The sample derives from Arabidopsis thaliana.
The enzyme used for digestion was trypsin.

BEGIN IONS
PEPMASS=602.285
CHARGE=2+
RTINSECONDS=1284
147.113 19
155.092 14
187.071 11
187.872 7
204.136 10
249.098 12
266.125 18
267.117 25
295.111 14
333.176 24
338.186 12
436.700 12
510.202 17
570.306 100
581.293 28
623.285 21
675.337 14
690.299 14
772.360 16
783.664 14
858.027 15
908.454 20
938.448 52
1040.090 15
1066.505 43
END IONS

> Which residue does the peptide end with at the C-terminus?
It is lysine (K).

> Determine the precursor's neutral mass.
First m/z − 1.00728, then × 2: 1202.555 Da.

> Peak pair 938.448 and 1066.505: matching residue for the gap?
Delta = 128.057; match: glutamine (Q) (residue mass 128.059).

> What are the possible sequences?
HQDEITFGEK (99%)

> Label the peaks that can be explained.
{"y1": 147.11, "y3": 333.18, "y5": 581.29, "y8": 938.45, "y9": 1066.51, "b2": 266.13, "b5": 623.29, "b2-NH3": 249.10, "internal GE": 187.07}